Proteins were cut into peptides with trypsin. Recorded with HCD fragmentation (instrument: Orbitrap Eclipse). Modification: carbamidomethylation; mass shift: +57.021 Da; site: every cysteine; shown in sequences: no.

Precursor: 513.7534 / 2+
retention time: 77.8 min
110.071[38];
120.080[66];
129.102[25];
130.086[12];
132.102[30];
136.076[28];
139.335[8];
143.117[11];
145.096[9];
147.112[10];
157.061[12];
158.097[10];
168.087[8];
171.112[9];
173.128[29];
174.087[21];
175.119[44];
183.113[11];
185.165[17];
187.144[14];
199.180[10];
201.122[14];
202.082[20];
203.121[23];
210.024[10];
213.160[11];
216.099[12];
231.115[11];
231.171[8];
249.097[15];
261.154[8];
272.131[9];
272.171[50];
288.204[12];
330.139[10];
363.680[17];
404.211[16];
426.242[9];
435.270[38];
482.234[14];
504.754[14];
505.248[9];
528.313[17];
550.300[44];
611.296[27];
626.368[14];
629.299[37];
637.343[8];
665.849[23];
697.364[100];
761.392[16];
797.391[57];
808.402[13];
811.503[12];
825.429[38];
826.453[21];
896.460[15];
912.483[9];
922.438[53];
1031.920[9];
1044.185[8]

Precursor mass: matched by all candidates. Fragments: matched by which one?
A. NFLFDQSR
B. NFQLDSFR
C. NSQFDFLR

C

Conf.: 0.99
Fragment matches:
* 120.080 = immonium F
* 174.087 = a2
* 175.119 = y1
* 202.082 = b2
* 288.204 = y2
* 330.139 = b3
* 404.211 = y6-H2O^2+
* 435.270 = y3
* 504.754 = precursor-H2O^2+
* 505.248 = precursor-NH3^2+
* 550.300 = y4
* 697.364 = y5
* 808.402 = y6-NH3
* 825.429 = y6